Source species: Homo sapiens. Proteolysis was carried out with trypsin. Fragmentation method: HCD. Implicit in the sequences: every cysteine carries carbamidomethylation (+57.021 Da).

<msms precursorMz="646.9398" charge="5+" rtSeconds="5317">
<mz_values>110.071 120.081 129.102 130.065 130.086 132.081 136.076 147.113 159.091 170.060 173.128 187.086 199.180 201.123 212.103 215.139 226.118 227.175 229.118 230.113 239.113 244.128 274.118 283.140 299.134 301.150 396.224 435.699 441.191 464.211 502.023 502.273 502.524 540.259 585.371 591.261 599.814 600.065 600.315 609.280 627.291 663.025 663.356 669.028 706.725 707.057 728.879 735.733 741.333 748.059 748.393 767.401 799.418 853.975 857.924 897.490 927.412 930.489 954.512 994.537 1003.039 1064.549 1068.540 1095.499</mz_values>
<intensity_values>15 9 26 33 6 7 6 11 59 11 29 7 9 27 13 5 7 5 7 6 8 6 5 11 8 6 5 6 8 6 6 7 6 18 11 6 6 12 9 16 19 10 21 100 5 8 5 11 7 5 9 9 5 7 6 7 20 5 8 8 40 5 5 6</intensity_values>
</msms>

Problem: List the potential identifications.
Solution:
1. HTAMVSWGGVSIPNSPFRVNVGAGSHPNKVK 99%

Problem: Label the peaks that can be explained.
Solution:
y1 147.113
y5 585.371
y10 994.537
y16++ 853.975
y17++ 897.490
y18++ 954.512
y19++ 1003.039
y19+++ 669.028
y20+++ 706.725
y21+++ 735.733
b2 239.113
b4 441.191
b5 540.259
b6 627.291
b8++ 435.699
b9 927.412
b9++ 464.211
y1-H2O 129.102
y1-NH3 130.086
b6-H2O 609.280
b11-H2O 1095.499
int SI-CO 173.128
int SI 201.123
int PN 212.103
int GVS-H2O 226.118
int GVS 244.128
int SW 274.118
int PNS 299.134
int GGVS 301.150
H immonium 110.071
F immonium 120.081
W immonium 159.091
y20+++ 13C 707.057